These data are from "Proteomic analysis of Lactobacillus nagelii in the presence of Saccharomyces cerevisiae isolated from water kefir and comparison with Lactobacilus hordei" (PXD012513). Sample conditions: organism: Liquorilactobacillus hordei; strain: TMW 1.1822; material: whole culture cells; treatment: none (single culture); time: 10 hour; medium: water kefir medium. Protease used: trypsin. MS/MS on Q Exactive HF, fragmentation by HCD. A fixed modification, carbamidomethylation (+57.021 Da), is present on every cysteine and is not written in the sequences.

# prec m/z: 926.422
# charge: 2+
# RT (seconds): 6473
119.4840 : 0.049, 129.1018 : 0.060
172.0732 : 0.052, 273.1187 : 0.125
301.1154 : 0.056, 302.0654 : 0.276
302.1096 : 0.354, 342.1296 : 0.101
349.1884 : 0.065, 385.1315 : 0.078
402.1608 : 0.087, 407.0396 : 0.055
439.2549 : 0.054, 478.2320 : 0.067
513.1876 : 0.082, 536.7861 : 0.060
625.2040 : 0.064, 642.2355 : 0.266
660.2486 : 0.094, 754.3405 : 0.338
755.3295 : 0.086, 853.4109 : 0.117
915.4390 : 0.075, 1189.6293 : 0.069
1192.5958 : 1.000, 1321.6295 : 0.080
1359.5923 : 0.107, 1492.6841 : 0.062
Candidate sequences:
* EETGNEPLEVFEEAMK	fairly high
PTMs: none | Molecular formula: C79H122N18O31S | Matched intensity: 68% | Bonds covered: 7 of 15 | Protein's organism: Liquorilactobacillus hordei | Precursor neutral mass: 1850.829 Da | Order taken from the database: E1-T3, G4-N5, P7-E9, F11-E12, A14-K16
Peak annotations: 129.1018 [y1-H2O] | 172.0732 [internal-GN] | 273.1187 [internal-TGN] | 301.1154 [internal-GNE] | 342.1296 [b3-H2O] | 349.1884 [y3] | 402.1608 [internal-ETGN] | 439.2549 [internal-PLEV] | 478.2320 [y4] | 513.1876 [b5-H2O] | 642.2355 [b6-H2O] | 660.2486 [b6] | 754.3405 [y6] | 853.4109 [y7] | 1192.5958 [y10] | 1321.6295 [y11] | 1492.6841 [y13]